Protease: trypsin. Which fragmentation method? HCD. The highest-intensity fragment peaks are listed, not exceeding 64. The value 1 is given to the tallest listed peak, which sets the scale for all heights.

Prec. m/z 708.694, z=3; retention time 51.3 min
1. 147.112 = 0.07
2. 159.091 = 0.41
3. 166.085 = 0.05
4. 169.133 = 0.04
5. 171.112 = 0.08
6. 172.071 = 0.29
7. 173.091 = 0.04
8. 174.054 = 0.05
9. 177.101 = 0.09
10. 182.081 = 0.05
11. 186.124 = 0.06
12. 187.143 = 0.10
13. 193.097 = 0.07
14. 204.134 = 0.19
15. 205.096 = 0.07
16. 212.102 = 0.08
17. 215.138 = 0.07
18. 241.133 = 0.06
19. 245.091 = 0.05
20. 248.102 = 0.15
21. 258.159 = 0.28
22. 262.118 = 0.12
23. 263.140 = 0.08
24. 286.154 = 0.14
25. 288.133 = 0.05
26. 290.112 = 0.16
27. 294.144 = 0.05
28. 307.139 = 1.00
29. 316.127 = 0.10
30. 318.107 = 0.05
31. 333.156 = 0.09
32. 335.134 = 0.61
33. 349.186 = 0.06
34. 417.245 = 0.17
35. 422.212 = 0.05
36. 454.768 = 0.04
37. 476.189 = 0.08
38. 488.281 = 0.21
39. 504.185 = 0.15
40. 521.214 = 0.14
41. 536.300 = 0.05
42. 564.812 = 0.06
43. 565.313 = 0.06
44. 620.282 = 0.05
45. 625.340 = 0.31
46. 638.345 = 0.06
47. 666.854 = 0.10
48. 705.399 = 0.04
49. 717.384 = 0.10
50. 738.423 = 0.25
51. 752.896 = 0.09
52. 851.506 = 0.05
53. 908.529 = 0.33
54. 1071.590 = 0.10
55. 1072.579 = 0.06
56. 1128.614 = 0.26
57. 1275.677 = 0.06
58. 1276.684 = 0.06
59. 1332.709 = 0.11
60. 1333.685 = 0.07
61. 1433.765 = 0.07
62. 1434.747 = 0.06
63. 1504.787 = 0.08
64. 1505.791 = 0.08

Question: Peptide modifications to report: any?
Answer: Yes, namely carbamidomethylation on the N-terminus.

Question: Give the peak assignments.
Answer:
* 147.112 = y1
* 204.134 = y2
* 417.245 = y5
* 488.281 = y6
* 625.340 = y7
* 738.423 = y8
* 851.506 = y9
* 908.529 = y10
* 454.768 = y10^2
* 1071.590 = y11
* 536.300 = y11^2
* 1128.614 = y12
* 564.812 = y12^2
* 1275.677 = y13
* 638.345 = y13^2
* 1332.709 = y14
* 666.854 = y14^2
* 717.384 = y15^2
* 1504.787 = y16
* 752.896 = y16^2
* 172.071 = b1
* 335.134 = b2
* 521.214 = b3
* 620.282 = b4
* 186.124 = y2-18
* 318.107 = b2-17
* 504.185 = b3-17
* 307.139 = a2
* 171.112 = int VA
* 173.091 = int AT
* 177.101 = int GF-28
* 205.096 = int GF
* 258.159 = int WV-28
* 262.118 = int GFG
* 286.154 = int WV
* 159.091 = immonium W
* 565.313 = y12^2 M+1
* 1276.684 = y13 M+1
* 1505.791 = y16 M+1

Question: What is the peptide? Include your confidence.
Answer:
- (+57.02)-NYWVATGFGYGIIHAGGVGK | 85%

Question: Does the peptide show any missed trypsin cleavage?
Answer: It has none.

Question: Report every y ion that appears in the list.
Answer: y1, y2, y5, y6, y7, y8, y9, y10, y11, y12, y13, y14, y15 and y16.

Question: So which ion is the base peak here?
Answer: At m/z 307.139 the ion is a2, which denotes the first 2 residues (NY), charge 1+, minus CO.

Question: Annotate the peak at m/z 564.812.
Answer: The signal at m/z 564.812 is annotated y12^2: the last 12 residues (GYGIIHAGGVGK), charge 2+.